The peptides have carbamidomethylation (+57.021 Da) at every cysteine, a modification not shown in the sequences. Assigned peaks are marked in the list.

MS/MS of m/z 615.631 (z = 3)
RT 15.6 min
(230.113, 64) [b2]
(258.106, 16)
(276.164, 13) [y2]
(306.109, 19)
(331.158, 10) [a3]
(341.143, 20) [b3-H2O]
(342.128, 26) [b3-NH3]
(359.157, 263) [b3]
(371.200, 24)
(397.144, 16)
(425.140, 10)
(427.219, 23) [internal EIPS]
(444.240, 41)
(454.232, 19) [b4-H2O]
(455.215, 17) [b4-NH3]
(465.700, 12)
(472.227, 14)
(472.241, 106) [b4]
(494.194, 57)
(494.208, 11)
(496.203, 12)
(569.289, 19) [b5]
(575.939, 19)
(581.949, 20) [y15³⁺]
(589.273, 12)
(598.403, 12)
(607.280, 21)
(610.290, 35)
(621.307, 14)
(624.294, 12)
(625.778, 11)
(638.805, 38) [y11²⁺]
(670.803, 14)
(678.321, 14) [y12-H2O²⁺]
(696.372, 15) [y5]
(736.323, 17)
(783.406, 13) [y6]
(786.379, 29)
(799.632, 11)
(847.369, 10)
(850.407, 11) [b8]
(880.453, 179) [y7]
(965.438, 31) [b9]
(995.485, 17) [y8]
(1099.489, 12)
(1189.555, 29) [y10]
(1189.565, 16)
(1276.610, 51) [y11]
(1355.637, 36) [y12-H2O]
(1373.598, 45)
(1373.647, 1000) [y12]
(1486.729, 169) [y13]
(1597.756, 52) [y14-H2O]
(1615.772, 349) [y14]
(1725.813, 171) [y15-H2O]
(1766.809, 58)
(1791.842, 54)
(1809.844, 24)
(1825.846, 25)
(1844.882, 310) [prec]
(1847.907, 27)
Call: TQEIPSGHDPSKYETR (secure, 99%)
Modified residues: none | Formula: C78H121N23O29 | Matched intensity: 81% | Bond coverage: 11 of 15 | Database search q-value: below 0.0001 | Protein match: Protease II PtrB (ptrB, A0A0H3C724) | Residues: 448-463 | Species: Caulobacter vibrioides | Neutral mass: 1843.871 Da | Residues whose order the peaks leave open: G7-H8, K12-E14, T15-R16

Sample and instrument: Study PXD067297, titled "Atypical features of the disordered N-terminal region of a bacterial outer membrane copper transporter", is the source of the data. The specimen is from Caulobacter vibrioides NA1000. Proteins were subjected to digestion with trypsin. The measurements were made on timsTOF Pro.